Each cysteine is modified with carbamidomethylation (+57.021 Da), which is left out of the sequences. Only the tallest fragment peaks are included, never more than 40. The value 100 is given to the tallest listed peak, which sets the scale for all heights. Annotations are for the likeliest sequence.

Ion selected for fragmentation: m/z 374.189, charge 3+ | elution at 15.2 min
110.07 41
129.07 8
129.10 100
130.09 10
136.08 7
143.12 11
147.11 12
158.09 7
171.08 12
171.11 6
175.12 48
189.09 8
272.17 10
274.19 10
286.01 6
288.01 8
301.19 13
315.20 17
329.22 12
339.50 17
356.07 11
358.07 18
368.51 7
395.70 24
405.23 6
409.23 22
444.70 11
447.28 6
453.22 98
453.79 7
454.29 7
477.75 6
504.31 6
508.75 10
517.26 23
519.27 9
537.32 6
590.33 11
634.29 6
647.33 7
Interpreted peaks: y1-NH3 (158.09), y1 (175.12), y2 (274.19), precursor-NH3³⁺ (368.51), y6²⁺ (395.70), y3 (405.23), y7-NH3²⁺ (444.70), y7²⁺ (453.22), y8-NH3²⁺ (508.75), y8²⁺ (517.26), y4 (519.27)
Best match: SKDRDNMVR
How sure: 99%
Modified residues: none
Explained intensity: 38%
Cleavages seen: 7 of 8
From protein: Plasma membrane calcium-transporting ATPase 4 (Atp2b4, Q6Q477)
Protein positions: 617-625
Species: Mus musculus

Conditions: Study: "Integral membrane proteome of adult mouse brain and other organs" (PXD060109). The biological material was derived from Mus musculus. Sample details: genotype: wild type; material: lung; extract: integral membrane fraction (carbonate-extracted); time: adult. Proteolysis was carried out with trypsin.